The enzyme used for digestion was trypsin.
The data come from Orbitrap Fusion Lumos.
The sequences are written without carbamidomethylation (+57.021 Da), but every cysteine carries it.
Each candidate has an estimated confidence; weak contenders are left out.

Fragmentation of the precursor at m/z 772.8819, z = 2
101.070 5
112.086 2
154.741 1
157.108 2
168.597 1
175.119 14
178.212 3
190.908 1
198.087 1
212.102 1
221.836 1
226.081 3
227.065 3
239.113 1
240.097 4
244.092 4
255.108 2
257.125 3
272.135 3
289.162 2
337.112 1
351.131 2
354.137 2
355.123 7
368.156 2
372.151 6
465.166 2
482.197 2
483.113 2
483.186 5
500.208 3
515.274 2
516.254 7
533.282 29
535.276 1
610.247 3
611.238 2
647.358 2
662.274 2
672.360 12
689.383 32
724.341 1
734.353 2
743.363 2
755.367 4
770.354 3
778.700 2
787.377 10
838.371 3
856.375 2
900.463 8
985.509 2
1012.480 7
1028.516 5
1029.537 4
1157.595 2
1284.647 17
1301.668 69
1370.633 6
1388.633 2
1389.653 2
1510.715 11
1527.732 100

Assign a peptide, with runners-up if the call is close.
{"QDQQQLDRPFNR": "very strong, 99%"}

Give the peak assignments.
a1 101.07 | imm. R-NH3 112.09 | y1-H2O 157.11 | y1 175.12 | b2-H2O 226.08 | b2-NH3 227.07 | b2 244.09 | int. QQ 257.13 | y2-NH3 272.14 | y2 289.16 | b3-H2O 354.14 | b3-NH3 355.12 | b3 372.15 | b4-H2O 482.20 | b4-NH3 483.19 | b4 500.21 | y4-H2O 515.27 | y4-NH3 516.25 | y4 533.28 | b5-NH3 611.24 | y5-NH3 672.36 | y5 689.38 | y6-NH3 787.38 | b7-H2O 838.37 | b7 856.38 | y7-NH3 900.46 | b8 1012.48 | y8-NH3 1028.52 | y10-NH3 1284.65 | y10 1301.67 | b11 1370.63